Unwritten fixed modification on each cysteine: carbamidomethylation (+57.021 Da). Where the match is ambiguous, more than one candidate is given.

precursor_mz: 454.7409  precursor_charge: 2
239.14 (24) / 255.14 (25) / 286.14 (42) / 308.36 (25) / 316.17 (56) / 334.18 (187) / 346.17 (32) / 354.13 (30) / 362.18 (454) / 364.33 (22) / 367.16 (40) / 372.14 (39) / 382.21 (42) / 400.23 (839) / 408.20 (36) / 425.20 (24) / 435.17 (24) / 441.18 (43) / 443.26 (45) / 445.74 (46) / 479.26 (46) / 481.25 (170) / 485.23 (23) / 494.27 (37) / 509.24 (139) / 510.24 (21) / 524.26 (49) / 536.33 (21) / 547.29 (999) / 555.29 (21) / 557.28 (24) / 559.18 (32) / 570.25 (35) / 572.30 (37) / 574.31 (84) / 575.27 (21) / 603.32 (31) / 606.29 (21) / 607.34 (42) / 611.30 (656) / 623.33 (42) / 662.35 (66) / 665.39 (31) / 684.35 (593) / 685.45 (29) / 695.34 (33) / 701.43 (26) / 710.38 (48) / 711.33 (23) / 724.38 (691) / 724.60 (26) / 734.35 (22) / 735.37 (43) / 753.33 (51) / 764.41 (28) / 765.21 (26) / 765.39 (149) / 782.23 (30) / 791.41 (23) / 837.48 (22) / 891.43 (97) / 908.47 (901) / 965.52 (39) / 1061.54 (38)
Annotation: 547.29 [y4] | 908.47 [p] | 400.23 [y3] | 684.35 [y5] | 362.18 [b3] | 334.18 [a3] | 481.25 [a4] | 509.24 [b4] | 382.21 [y3-H2O] | 734.35 [b6] | 606.29 [b5] | 510.24 [int(HFPQ)]
Best candidate: [Gln->pyro-Glu]-QIHFPQR
Probability correct: 0.95
Other candidates: nothing close
Modifications: cyclisation to pyroglutamate on the N-terminus
Molecular formula: C42H61N13O10
Mass error: +0.9 ppm
Share of listed intensity explained: 57%
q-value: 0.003
From protein: 60S ribosomal protein L35 (PDIGIT_LOCUS644, A0A9W4XJP2)
Residues: 165-171
Residues whose order the peaks leave open: Q1-I2

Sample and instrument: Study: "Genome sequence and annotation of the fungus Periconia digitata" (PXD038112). Sampled organism(s): Periconia digitata. Sample details: strain: Y3 (CNCM I-4278); material: mycelium. Proteins were proteolysed with trypsin. Instrument = timsTOF Pro.